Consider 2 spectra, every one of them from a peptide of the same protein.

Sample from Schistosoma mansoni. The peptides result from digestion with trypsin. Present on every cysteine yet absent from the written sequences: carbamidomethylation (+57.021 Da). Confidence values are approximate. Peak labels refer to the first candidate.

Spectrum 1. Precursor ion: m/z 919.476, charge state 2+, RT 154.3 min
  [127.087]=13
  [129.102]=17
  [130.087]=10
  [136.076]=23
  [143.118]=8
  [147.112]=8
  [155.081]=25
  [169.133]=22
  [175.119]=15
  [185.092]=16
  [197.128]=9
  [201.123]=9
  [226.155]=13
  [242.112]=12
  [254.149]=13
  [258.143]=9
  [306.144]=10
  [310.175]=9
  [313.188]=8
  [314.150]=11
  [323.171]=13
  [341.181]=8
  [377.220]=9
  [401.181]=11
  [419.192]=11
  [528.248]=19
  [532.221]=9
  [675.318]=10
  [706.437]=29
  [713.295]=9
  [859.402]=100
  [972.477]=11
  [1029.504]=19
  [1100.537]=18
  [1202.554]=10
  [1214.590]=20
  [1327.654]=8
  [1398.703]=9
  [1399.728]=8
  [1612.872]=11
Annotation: a2 127.087 | y1-H2O 129.102 | y1-NH3 130.087 | immonium Y 136.076 | y1 147.112 | b2 155.081 | internal-PV-CO 169.133 | internal-PS 185.092 | internal-PV 197.128 | a3 226.155 | b3 254.149 | internal-SVA 258.143 | y2 310.175 | a4 313.188 | b4-H2O 323.171 | b4 341.181 | internal-PSFS 419.192 | y4 528.248 | y5 675.318 | internal-PSFSMY 713.295 | y7 859.402 | y8 972.477 | y9 1029.504 | y10 1100.537 | y11 1214.590 | y13 1398.703
Possible peptides: {"GPVSVAINAGLPSFSMYK": 0.99}

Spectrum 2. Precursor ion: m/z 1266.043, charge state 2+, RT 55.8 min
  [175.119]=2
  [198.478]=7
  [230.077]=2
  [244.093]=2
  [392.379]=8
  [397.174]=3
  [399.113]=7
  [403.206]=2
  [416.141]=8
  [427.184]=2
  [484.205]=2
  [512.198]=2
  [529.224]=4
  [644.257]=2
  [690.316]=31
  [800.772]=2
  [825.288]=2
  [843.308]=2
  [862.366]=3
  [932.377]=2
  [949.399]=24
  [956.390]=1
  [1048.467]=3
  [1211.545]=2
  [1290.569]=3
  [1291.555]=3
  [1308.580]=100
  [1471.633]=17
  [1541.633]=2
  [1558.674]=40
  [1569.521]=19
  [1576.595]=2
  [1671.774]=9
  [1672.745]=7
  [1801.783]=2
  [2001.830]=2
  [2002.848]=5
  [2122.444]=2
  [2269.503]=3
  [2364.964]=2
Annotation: y1 175.119 | b2 230.077 | internal-NE 244.093 | b4-NH3 399.113 | y3 403.206 | b4 416.141 | b5-NH3 512.198 | b5 529.224 | b6 644.257 | y6 690.316 | b8-NH3 843.308 | y8 862.366 | y9-NH3 932.377 | y9 949.399 | b9-NH3 956.390 | y10 1048.467 | y11 1211.545 | y12-H2O 1290.569 | y12-NH3 1291.555 | y12 1308.580 | y13 1471.633 | y14-NH3 1541.633 | y14 1558.674 | y15 1671.774 | y18 2002.848
Possible peptides: {"DNEGIDSEISYPYVSGDGTENNR": 0.99}

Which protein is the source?
Cathepsin L3 (CL3, B4XC67).

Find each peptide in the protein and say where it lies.
DNEGIDSEISYPYVSGDGTENNR (226-248), GPVSVAINAGLPSFSMYK (282-299).

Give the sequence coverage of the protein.
Sequence coverage: 41/370 residues, 11%.